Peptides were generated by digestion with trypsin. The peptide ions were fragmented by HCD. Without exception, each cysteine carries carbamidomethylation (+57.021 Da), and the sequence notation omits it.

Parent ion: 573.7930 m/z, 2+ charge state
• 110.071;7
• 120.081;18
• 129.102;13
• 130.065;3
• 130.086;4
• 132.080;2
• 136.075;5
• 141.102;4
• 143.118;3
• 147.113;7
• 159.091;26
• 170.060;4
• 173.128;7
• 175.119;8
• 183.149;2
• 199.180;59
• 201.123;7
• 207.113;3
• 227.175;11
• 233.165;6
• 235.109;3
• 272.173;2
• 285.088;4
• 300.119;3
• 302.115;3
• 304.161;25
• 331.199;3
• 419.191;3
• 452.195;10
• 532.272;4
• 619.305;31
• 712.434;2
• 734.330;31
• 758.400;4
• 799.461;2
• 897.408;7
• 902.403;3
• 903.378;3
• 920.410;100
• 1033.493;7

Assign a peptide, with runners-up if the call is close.
LIWDSLDER
Probability: 99%

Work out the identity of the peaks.
y7: 920.410
a2: 199.180
y5: 619.305
y6: 734.330
Imm-W: 159.091
y2: 304.161
b2: 227.175
y7-NH3 2+: 452.195
y1: 175.119
SL-CO internal: 173.128
y8: 1033.493
SL internal: 201.123
y4: 532.272
WD internal: 302.115
y7-H2O: 902.403
y7-NH3: 903.378
y3: 419.191